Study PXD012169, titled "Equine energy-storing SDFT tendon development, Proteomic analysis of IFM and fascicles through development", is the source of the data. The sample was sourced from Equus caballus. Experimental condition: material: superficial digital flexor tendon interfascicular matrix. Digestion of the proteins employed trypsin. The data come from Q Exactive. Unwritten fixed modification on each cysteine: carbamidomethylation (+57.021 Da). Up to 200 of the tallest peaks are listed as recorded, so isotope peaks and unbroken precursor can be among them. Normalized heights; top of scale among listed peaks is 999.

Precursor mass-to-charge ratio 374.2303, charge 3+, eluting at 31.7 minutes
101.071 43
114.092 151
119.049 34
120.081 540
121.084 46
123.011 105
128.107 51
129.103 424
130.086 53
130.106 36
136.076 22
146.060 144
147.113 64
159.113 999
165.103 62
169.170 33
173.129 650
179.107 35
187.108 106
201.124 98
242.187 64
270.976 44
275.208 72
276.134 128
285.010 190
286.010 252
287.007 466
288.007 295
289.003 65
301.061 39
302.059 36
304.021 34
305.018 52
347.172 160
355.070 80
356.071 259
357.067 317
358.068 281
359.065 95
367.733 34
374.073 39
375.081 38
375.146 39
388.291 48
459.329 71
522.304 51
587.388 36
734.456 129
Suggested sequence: SVSLFQALKK
How sure: high
Not ruled out: none
Monoisotopic mass: 1119.6652 Da
Cleavages seen: 7 of 9
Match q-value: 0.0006
Matched peaks:
a2	159.11
F immonium	120.08
y1-18	129.10
FQA internal	347.17
y6	734.46
b2	187.11
y2	275.21
y4	459.33
y1	147.11
y1-17	130.09
y3	388.29
F immonium iso1	121.08
Q immonium	101.07
y5	587.39
y1-18 iso1	130.11
y6^2+	367.73